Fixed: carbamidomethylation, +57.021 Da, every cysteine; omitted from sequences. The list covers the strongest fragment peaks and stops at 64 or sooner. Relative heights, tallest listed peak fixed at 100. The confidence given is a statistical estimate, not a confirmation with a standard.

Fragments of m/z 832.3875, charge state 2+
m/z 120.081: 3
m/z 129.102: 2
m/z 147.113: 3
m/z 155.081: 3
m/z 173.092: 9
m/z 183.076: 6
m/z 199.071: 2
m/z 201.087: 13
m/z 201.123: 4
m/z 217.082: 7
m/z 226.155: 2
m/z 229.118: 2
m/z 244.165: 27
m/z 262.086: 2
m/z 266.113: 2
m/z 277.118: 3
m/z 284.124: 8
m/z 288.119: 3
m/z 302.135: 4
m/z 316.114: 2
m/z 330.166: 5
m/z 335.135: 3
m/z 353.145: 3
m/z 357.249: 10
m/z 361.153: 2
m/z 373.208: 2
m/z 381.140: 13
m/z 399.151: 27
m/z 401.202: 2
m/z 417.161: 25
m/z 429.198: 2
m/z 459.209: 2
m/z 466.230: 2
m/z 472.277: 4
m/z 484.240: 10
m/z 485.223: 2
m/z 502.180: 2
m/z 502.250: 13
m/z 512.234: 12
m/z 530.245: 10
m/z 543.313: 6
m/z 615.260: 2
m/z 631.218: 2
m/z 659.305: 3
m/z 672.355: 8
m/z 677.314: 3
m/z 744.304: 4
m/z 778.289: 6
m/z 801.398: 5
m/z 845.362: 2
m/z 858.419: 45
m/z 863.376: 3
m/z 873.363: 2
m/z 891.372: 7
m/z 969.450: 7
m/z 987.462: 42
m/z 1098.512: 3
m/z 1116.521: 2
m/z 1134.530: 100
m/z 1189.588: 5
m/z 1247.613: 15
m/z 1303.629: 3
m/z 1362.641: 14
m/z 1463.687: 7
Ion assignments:
147.113,y1
244.165,y2
357.249,y3
472.277,y4
543.313,y5
672.355,y6
801.398,y7
401.202,y7++
858.419,y8
987.462,y9
1134.530,y10
1247.613,y11
1362.641,y12
1463.687,y13
201.087,b2
302.135,b3
417.161,b4
530.245,b5
677.314,b6
863.376,b8
129.102,y1-H2O
226.155,y2-H2O
969.450,y9-H2O
1116.521,y10-H2O
183.076,b2-H2O
284.124,b3-H2O
399.151,b4-H2O
512.234,b5-H2O
659.305,b6-H2O
845.362,b8-H2O
173.092,a2
502.250,a5
199.071,TD-H2O internal
201.123,DI-CO internal
217.082,TD internal
229.118,DI internal
277.118,FE internal
288.119,ATD internal
316.114,EGE internal
330.166,TDI internal
429.198,EADL internal
120.081,imm. F
Best match: EATDIFEGEEADLPK (99%)
Elemental formula: C72H110N16O29
Error: -1.2 ppm
Bond coverage: 13 of 14
Neutral mass: 1662.760 Da
Order taken from the database: E1-A2

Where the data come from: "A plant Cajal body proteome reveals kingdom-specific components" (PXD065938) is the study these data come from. The sample originates from Nicotiana benthamiana. The sample: material: leaf nuclear fractions and isolated Cajal bodies; extract: fluorescence-activated sorted nuclei and particles, crosslink reversed; method: label-free, Orbitrap Exploris 480, top20 HCD; pooled peak list. The peptides come from proteins digested with trypsin. Fragment m/z values are singly charged equivalents where a charge could be assigned, and as recorded otherwise.